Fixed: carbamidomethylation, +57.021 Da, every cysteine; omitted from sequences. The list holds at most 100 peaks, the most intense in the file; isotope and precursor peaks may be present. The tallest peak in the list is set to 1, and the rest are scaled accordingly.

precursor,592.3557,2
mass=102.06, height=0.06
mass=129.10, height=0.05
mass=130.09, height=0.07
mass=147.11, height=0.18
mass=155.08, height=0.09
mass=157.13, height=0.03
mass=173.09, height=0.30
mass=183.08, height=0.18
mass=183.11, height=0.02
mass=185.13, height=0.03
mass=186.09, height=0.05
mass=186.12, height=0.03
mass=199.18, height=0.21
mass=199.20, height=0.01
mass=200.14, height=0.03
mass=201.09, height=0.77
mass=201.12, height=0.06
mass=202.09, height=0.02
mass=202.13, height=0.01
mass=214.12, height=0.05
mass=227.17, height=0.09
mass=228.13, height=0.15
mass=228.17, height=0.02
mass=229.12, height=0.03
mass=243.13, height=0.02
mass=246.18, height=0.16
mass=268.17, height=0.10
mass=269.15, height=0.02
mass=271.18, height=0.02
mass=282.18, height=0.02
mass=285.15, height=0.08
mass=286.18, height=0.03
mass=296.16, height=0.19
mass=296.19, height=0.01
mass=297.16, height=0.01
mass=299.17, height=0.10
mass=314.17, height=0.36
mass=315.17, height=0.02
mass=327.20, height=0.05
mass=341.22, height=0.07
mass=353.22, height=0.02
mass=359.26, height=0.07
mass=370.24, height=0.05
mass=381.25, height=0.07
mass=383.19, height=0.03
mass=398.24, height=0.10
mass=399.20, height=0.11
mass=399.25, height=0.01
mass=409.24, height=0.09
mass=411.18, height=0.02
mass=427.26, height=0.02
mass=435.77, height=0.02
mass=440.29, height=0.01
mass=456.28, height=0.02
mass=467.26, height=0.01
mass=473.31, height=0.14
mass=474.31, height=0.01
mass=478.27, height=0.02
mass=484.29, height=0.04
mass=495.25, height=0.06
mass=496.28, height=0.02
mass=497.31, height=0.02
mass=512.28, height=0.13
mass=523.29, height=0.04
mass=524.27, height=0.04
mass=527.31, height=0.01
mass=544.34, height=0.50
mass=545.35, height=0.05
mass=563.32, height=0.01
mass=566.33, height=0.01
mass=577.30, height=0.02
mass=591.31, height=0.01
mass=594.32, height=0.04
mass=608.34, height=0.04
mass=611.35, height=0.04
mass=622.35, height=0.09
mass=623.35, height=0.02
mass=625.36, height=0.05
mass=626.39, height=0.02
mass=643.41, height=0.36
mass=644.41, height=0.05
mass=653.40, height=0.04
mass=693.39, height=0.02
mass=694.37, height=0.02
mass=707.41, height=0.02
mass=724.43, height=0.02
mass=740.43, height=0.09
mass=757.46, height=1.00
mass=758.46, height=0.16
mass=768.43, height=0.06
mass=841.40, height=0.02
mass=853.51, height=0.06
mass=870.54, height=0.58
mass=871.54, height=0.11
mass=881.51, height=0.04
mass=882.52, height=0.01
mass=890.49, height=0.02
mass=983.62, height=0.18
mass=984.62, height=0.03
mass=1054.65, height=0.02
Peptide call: EALLNVANIVK (99%)
Mods: none
Calculated mass: 1182.6972 Da
Intensity explained: 84%
Bond coverage: 10 of 10
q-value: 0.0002
Organism: Marchantia polymorpha
Precursor neutral mass: 1182.697 Da
Order not shown by the fragments: none
Labelled peaks: y7 = 757.46, b2 = 201.09, y8 = 870.54, y5 = 544.34, b3 = 314.17, y6 = 643.41, a2 = 173.09, internal-LL-28 = 199.18, b3-18 = 296.16, b2-18 = 183.08, y1 = 147.11, y9 = 983.62, y2 = 246.18, y7 iso1 = 758.46, internal-LN = 228.13, y4 = 473.31, y8 iso1 = 871.54, internal-NVAN = 399.20, internal-LNVA = 398.24, internal-ANI = 299.17, y7-17 = 740.43, internal-LL = 227.17, b6-18 = 622.35, b4-18 = 409.24, internal-NVA = 285.15, y1-17 = 130.09, y3 = 359.26, internal-LLN = 341.22, y8-17 = 853.51, a1 = 102.06, y1-18 = 129.10, y6 iso1 = 644.41, y5 iso1 = 545.35, internal-NV = 214.12, internal-LNV = 327.20, internal-AN = 186.09, b5-18 = 523.29, b5-17 = 524.27, internal-NV-28 = 186.12, y9 iso1 = 984.62, internal-AL-28 = 157.13, internal-AL = 185.13, internal-LN-28 = 200.14, a3 = 286.18, b2 iso1 = 202.09, b3 iso1 = 315.17, b4 = 427.26, y4-17 = 456.28, y6-17 = 626.39, y8^2+ = 435.77, y10 = 1054.65, b7-18 = 693.39, y2-18 = 228.17, y5-17 = 527.31, y4 iso1 = 474.31, internal-LLNV = 440.29, b3-18 iso1 = 297.16

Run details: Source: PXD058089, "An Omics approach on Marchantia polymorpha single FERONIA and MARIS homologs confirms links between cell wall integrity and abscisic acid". Sample origin: Marchantia polymorpha. Sample conditions: run type: fraction series; material: thallus with rhizoids; pooled conditions: Tak-1, Tak-2, Mpfer-1, Mpmri-1; extract: strong cation exchange fractionation; fraction: SCX fraction 6. Proteins were subjected to digestion with trypsin. Precursors were fragmented using HCD; instrument: Q Exactive Plus.